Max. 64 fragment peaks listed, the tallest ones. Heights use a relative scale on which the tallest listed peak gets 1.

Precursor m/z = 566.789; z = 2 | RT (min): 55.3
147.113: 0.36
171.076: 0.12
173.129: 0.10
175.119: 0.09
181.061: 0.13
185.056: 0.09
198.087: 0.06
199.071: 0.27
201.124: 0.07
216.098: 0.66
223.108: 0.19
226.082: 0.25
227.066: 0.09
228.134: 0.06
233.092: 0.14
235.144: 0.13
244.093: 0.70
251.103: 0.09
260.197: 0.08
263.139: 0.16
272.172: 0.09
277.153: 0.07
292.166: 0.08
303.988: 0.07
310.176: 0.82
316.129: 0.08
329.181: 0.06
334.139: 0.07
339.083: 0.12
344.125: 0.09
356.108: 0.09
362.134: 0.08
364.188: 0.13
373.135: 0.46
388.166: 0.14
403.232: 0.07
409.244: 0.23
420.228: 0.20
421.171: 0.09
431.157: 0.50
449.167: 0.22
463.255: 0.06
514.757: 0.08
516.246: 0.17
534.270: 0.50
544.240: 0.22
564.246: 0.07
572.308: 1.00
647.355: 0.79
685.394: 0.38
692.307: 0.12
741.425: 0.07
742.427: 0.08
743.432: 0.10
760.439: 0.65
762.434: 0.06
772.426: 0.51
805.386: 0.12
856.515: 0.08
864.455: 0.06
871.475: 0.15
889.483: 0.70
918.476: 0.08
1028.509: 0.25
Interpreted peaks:
- 147.113: y1+
- 260.197: y2+
- 420.228: y3+
- 534.270: y4+
- 647.355: y5+
- 760.439: y6+
- 889.483: y7+
- 244.093: b2+
- 373.135: b3+
- 871.475: y7-H2O+
- 226.082: b2-H2O+
- 227.066: b2-NH3+
- 356.108: b3-NH3+
- 216.098: a2+
- 228.134: internal LN
- 388.166: internal LNC[Carbamidomethyl]
Sequence: NEEILNC[Carbamidomethyl]LK (99%)
Modified residues: carbamidomethylation on C7; Molecular formula: C47H81N13O17S; Theoretical neutral mass: 1131.5594 Da; Share of listed intensity explained: 42%; Bonds covered: 7 of 8; Protein: Glutathione peroxidase 1 (GPX1, P00435); Position in protein: 92-100; Taxon: Bos taurus; Precursor neutral mass: 1131.563 Da; Stretches of unproven order: N1-E2

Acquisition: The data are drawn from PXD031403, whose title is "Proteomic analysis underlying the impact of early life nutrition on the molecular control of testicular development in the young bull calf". The specimen is from Bos taurus. Recorded for this sample: material: testes parenchyma. The peptides come from proteins digested with trypsin. The instrument was Q Exactive, and the fragmentation method was HCD.